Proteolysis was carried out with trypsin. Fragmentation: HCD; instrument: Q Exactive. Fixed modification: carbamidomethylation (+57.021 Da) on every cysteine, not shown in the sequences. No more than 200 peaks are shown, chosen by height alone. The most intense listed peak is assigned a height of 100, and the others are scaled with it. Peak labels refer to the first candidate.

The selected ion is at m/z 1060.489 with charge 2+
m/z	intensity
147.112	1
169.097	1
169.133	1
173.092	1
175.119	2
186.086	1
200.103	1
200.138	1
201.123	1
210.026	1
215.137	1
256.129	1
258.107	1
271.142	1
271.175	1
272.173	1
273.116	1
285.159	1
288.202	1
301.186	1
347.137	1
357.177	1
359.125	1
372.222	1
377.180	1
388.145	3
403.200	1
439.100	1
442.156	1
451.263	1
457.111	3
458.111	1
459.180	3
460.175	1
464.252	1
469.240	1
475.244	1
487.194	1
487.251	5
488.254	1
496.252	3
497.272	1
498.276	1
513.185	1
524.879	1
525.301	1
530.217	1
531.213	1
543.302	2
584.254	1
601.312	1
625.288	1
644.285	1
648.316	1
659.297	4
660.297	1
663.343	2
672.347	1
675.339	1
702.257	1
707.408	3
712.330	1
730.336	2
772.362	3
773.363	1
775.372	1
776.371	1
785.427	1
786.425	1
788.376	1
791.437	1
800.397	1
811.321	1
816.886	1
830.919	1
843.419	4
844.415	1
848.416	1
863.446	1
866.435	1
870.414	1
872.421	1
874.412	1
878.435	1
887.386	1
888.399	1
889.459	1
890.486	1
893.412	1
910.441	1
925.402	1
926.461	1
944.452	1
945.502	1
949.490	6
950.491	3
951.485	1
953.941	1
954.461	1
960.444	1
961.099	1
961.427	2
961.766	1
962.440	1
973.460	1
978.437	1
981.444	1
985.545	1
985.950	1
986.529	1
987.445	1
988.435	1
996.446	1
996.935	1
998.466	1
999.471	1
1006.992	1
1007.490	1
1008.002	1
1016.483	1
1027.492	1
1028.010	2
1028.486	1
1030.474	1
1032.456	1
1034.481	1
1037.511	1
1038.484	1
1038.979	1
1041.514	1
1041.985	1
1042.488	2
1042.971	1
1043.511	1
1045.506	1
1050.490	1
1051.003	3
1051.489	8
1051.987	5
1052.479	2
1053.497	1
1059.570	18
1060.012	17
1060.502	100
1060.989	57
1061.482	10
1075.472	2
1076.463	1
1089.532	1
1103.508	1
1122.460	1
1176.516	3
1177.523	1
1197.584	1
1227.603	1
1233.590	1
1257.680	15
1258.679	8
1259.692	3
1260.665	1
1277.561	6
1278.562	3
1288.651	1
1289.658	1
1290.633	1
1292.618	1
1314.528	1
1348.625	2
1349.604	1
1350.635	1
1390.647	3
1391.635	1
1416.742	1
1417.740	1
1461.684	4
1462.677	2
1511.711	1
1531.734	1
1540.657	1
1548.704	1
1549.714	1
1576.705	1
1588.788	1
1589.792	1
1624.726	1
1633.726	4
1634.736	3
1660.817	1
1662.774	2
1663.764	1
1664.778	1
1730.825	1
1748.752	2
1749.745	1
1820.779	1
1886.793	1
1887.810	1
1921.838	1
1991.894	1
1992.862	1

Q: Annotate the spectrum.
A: 173.092 (int(AT)); 175.119 (y1); 200.138 (b2); 215.137 (int(LT)); 301.186 (b3); 357.177 (int(GDAL)); 372.222 (b4); 469.240 (b5-H2O); 487.251 (b5); 488.254 (b5+i); 496.252 (y4); 625.288 (y5); 659.297 (b7); 660.297 (b7+i); 712.330 (b8-H2O); 730.336 (b8); 772.362 (y6); 773.363 (y6+i); 843.419 (b9); 844.415 (b9+i); 887.386 (y7); 926.461 (b10-H2O); 944.452 (b10); 987.445 (y19-H2O²⁺); 988.435 (y8); 996.446 (y19²⁺); 1027.492 (b11-H2O); 1045.506 (b11); 1051.489 (parent-H2O²⁺); 1051.987 (parent-H2O²⁺+i); 1075.472 (y9); 1176.516 (y10); 1177.523 (y10+i); 1233.590 (b13); 1277.561 (y11); 1278.562 (y11+i); 1348.625 (b14); 1390.647 (y12); 1461.684 (y13); 1462.677 (y13+i); 1576.705 (y14); 1624.726 (b16); 1633.726 (y15); 1634.736 (y15+i); 1748.752 (y16); 1749.745 (y16+i); 1991.894 (y19)

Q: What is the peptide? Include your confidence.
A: KATADGDALTTSTDFEGTYR
Match confidence: 99%
Other contenders: n/a

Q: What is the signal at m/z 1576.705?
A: The annotation at m/z 1576.705 is y14, which stands for the last 14 residues (DALTTSTDFEGTYR), charge 1+.